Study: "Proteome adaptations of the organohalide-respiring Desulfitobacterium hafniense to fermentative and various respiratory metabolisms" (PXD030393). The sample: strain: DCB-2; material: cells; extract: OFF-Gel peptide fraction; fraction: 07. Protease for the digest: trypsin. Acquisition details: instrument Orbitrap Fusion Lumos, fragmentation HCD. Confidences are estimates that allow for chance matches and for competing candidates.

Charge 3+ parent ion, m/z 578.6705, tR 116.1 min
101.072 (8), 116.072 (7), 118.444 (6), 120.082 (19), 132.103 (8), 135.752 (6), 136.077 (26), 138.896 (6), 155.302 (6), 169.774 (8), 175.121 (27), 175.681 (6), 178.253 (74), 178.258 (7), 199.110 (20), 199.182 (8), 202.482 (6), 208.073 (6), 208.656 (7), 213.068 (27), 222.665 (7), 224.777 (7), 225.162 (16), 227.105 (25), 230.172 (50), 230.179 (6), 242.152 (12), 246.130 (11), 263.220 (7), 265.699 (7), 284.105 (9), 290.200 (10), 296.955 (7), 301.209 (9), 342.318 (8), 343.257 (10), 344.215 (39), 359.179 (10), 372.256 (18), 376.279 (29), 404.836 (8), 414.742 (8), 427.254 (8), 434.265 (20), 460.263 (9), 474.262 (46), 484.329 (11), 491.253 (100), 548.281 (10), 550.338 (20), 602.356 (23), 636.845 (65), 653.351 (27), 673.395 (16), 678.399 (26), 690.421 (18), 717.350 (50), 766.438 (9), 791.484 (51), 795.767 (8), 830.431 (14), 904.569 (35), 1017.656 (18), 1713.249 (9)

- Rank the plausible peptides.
  (+229.16)-GGM(+15.99)PEIILQYVLR (0.99)

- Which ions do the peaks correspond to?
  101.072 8 Q immonium
116.072 7 ?
118.444 6 ?
120.082 19 ?
132.103 8 ?
135.752 6 ?
136.077 26 Y immonium
138.896 6 ?
155.302 6 ?
169.774 8 ?
175.121 27 y1
175.681 6 ?
178.253 74 ?
178.258 7 ?
199.110 20 ?
199.182 8 ?
202.482 6 ?
208.073 6 ?
208.656 7 ?
213.068 27 ?
222.665 7 ?
224.777 7 ?
225.162 16 ?
227.105 25 ?
230.172 50 cleaved tag
230.179 6 ?
242.152 12 ?
246.130 11 ?
263.220 7 ?
265.699 7 ?
284.105 9 ?
290.200 10 ?
296.955 7 ?
301.209 9 ?
342.318 8 ?
343.257 10 ?
344.215 39 b2
359.179 10 ?
372.256 18 ?
376.279 29 ?
404.836 8 ?
414.742 8 ?
427.254 8 b3-CH4SO
434.265 20 ?
460.263 9 ?
474.262 46 ?
484.329 11 ?
491.253 100 b3
548.281 10 ?
550.338 20 y4
602.356 23 ?
636.845 65 ?
653.351 27 b5-CH4SO
673.395 16 ?
678.399 26 y5
690.421 18 ?
717.350 50 b5
766.438 9 b6-CH4SO
791.484 51 y6
795.767 8 ?
830.431 14 b6
904.569 35 y7
1017.656 18 y8
1713.249 9 ?

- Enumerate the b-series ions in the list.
  b2, b3, b5 and b6.

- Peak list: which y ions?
  y1, y4, y5, y6, y7 and y8.

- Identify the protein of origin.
  NMT1/THI5 like domain protein (Dhaf_4555, B8FWQ8), residues 146 to 158.

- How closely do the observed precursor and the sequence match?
  The calculated value is m/z 578.6656, and the resulting error is +8.5 ppm.